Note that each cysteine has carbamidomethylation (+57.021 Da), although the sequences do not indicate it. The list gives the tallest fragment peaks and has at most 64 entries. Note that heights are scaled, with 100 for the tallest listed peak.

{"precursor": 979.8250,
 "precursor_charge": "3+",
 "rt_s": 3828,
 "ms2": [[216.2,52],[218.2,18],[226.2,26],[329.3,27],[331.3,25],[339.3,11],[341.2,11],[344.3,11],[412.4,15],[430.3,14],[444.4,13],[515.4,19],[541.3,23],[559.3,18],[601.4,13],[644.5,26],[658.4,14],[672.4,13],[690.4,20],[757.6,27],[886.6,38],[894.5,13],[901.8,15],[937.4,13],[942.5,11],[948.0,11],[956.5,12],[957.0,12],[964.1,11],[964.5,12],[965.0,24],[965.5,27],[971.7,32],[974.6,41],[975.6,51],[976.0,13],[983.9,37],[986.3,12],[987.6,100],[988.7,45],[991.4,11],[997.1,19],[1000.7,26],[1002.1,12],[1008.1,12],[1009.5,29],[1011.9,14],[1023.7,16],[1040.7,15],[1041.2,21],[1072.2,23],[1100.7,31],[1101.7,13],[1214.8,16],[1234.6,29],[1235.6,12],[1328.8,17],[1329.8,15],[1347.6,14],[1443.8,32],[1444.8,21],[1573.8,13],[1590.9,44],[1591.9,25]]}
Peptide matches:
* SQLTEMGFDPQIFDNNLTEIEALLAK, probability 0.99
Chemical formula: C130H205N31O44S | Intensity explained: 61% | Backbone bonds with an ion: 21 of 25 | Protein match: Pyridoxal-5'-phosphate-dependent protein beta subunit (Nmar_1517, A9A4V9) | Residues: 176-201 | Taxon: Nitrosopumilus maritimus | Neutral mass: 2936.453 Da | Order not fixed by the main ion series: S1-Q2, G7-F8, P10-Q11, A25-K26
Peak annotations:
216.2	b2
218.2	y2
329.3	b3
331.3	y3
430.3	b4
444.4	y4
515.4	y5
541.3	b5-18
559.3	b5
644.5	y6
672.4	b6-18
690.4	b6
757.6	y7
886.6	y8
894.5	b8
965.5	y17^2+
976.0	b17^2+
987.6	y9
988.7	y9 iso1
991.4	b9-18
1009.5	b9
1100.7	y10
1101.7	y10 iso1
1214.8	y11
1234.6	b11
1235.6	b11 iso1
1328.8	y12
1329.8	y12 iso1
1347.6	b12
1443.8	y13
1444.8	y13 iso1
1573.8	y14-17
1590.9	y14
1591.9	y14 iso1

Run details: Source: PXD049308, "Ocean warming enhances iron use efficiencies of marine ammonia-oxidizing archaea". Organism: Nitrosopumilus maritimus SCM1. The sample: strain: SCM1; material: whole cells; medium: trace metal clean medium with 1 mM ammonia. Digestion of the proteins employed trypsin. The instrument used was Orbitrap Fusion. Low-resolution MS/MS; allow 0.5 m/z on fragment masses.